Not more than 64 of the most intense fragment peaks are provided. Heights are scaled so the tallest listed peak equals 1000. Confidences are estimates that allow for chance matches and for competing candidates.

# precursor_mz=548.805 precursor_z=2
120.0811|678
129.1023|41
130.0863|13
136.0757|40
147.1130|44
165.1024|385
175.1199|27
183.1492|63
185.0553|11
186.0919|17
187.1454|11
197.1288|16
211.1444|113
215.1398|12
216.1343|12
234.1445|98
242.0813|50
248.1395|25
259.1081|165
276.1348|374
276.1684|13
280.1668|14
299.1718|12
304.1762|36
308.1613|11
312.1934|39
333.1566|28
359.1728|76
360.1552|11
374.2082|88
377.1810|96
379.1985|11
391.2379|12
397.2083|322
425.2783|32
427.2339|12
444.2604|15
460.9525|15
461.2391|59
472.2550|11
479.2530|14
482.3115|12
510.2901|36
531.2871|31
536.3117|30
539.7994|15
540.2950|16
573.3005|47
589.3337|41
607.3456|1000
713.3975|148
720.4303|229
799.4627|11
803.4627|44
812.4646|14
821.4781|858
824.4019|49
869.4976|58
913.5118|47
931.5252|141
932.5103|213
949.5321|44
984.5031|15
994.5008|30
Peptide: FQTLPIYSK [99%]
Backbone bonds with an ion: 8 of 8 | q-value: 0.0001 | Observed mass: 1095.595 Da
Ions assigned:
120.0811|678 "imm. F"
129.1023|41 "y(1)-H2O"
130.0863|13 "y(1)-NH3"
136.0757|40 "imm. Y"
147.1130|44 "y(1)"
165.1024|385 "none"
175.1199|27 "none"
183.1492|63 "LP-CO internal"
185.0553|11 "none"
186.0919|17 "none"
187.1454|11 "TL-CO internal"
197.1288|16 "TL-H2O internal"
211.1444|113 "LP internal"
215.1398|12 "TL internal"
216.1343|12 "y(2)-H2O"
234.1445|98 "y(2)"
242.0813|50 "none"
248.1395|25 "a(2)"
259.1081|165 "b(2)-NH3"
276.1348|374 "b(2)"
276.1684|13 "none"
280.1668|14 "none"
299.1718|12 "none"
304.1762|36 "y(5)++"
308.1613|11 "none"
312.1934|39 "TLP internal"
333.1566|28 "none"
359.1728|76 "b(3)-H2O"
360.1552|11 "b(3)-NH3"
374.2082|88 "PIY internal"
377.1810|96 "b(3)"
379.1985|11 "y(3)-H2O"
391.2379|12 "none"
397.2083|322 "y(3)"
425.2783|32 "TLPI internal"
427.2339|12 "none"
444.2604|15 "none"
460.9525|15 "none"
461.2391|59 "PIYS internal"
472.2550|11 "b(4)-H2O"
479.2530|14 "none"
482.3115|12 "none"
510.2901|36 "y(4)"
531.2871|31 "none"
536.3117|30 "none"
539.7994|15 "precursor-H2O++"
540.2950|16 "precursor-NH3++"
573.3005|47 "none"
589.3337|41 "y(5)-H2O"
607.3456|1000 "y(5)"
713.3975|148 "none"
720.4303|229 "y(6)"
799.4627|11 "none"
803.4627|44 "y(7)-H2O"
812.4646|14 "none"
821.4781|858 "y(7)"
824.4019|49 "none"
869.4976|58 "none"
913.5118|47 "none"
931.5252|141 "y(8)-H2O"
932.5103|213 "y(8)-NH3"
949.5321|44 "y(8)"
984.5031|15 "none"
994.5008|30 "none"

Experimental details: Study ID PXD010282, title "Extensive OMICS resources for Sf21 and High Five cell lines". Species listed for the study: Spodoptera frugiperda and Trichoplusia ni. Conditions of this sample: strain: High Five; material: cells; extract: tryptic peptides, high pH reversed-phase prefractionated; method: MaxQuant Andromeda peak list, HCD FTMS. Enzymatic digestion was performed using trypsin. Multiply charged fragments may be listed at their singly charged m/z, since the data were charge-deconvoluted.